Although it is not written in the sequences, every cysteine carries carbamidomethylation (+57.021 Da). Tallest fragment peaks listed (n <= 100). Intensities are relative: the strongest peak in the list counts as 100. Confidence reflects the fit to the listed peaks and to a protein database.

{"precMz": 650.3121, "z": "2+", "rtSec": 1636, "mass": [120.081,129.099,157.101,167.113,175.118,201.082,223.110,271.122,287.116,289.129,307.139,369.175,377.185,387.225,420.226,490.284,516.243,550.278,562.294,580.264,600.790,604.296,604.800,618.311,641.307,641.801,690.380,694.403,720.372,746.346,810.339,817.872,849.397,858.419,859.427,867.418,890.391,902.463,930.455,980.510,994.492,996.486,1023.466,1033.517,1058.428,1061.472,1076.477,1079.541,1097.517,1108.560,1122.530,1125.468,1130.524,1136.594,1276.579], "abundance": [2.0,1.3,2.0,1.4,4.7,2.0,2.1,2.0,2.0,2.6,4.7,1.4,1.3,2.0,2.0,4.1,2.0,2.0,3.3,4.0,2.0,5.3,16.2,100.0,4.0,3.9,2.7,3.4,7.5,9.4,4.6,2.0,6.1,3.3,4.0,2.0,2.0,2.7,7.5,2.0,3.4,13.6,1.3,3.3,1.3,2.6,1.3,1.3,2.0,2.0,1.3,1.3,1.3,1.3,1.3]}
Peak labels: 175.118 is y1 | 490.284 is y4 | 720.372 is y6 | 849.397 is y7 | 996.486 is y8 | 580.264 is b4 | 810.339 is b6 | 289.129 is y2-NH3 | 287.116 is b2-NH3 | 746.346 is b6-CH4SO | 859.427 is b7-CH4SO | 618.311 is p-CH4SO²⁺ | 641.307 is p-H2O²⁺ | 641.801 is p-NH3²⁺ | 120.081 is imm F
Proposed peptide: M(+15.99)RFETELAMR
Reliability: very high, 99%
Mods: oxidation on M1
Elemental formula: C54H90N16O17S2
Calculated monoisotopic mass: 1298.6111 Da
Matched intensity: 62%
Bond coverage: 5 of 9
Measured neutral mass: 1298.610 Da

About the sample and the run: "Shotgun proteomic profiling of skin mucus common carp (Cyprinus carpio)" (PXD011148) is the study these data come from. Sample from Cyprinus carpio. Experimental condition: material: skin mucus; treatment: Ichthyophthirius multifiliis exposure by cohabitation; time: 1 day post-exposure; group: exposed 1 day. Proteins were proteolysed with trypsin. Acquisition instrument: TripleTOF 5600.